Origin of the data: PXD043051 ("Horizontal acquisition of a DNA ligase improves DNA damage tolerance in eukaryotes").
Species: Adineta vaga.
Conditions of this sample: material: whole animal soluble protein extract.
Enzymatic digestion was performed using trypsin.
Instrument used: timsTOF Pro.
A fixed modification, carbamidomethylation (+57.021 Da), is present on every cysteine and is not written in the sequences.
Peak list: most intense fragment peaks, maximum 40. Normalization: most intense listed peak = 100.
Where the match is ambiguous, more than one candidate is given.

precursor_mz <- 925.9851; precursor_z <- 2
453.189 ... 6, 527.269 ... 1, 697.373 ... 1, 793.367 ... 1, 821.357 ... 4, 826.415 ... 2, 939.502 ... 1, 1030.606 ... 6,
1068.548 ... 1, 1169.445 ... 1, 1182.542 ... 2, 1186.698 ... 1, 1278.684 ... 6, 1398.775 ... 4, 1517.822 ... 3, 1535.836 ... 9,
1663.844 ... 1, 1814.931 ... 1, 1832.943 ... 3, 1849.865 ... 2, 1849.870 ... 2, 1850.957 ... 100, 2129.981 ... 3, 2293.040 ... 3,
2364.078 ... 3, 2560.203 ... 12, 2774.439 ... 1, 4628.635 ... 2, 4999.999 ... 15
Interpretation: WEHPDGVPISAIIFGGR
Confidence: fairly high
Modifications: none | Chemical formula: C86H127N23O23 | Calculated mass: 1849.9475 Da | Precursor error: +4.4 ppm | Explained intensity: 67% | Bond coverage: 4 of 16 | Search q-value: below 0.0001 | Neutral mass: 1849.956 Da | Order not fixed by the main ion series: W1-E2, P4-D5, G6-V7, P8-R17
Peak annotations: y10 (1030.606) | y12 (1186.698) | y14 (1398.775) | y15 (1535.836) | b3 (453.189) | b7 (821.357) | y15-H2O (1517.822) | a7 (793.367) | precursor (1850.957)